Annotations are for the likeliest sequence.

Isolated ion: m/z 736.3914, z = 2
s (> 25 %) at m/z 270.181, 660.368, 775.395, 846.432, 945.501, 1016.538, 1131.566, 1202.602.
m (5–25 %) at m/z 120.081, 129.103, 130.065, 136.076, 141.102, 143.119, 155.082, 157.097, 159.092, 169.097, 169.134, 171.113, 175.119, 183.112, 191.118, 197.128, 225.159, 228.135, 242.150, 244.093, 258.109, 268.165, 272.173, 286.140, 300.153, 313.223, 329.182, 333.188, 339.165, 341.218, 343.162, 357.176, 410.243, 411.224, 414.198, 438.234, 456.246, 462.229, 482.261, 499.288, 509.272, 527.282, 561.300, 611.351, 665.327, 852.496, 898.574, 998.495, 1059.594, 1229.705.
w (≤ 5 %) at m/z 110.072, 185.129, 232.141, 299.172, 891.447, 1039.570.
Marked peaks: GV-CO internal at 129.103, a2 at 143.119, GV internal at 157.097, b2 at 171.113, y1 at 175.119, GVA internal at 228.135, y2 at 232.141, AVA internal at 242.150, ADA internal at 258.109, b3 at 270.181, VAD internal at 286.140, a4 at 313.223, y3 at 333.188, b4 at 341.218, GVAD internal at 343.162, VADA internal at 357.176, b5-H2O at 438.234, b5 at 456.246, y4 at 462.229, a6 at 499.288, b6-H2O at 509.272, b6 at 527.282, y5 at 561.300, y6 at 660.368, y7 at 775.395, y8 at 846.432, y9 at 945.501, y10 at 1016.538, y11 at 1131.566, y12 at 1202.602
Suggested sequence: LGVADAVADVVETGR (high)
Mods: none; Chemical formula: C62H106N18O23; Theoretical neutral mass: 1470.7678 Da; Precursor error: +0.3 ppm; Intensity explained: 70%; Cleavages seen: 13 of 14; Protein's organism: Frankia alni; Precursor neutral mass: 1470.768 Da

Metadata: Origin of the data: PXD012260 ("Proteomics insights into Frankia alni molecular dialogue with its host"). The biological source of the sample is Frankia alni ACN14a. Protease used: trypsin. The spectra were recorded on Q Exactive.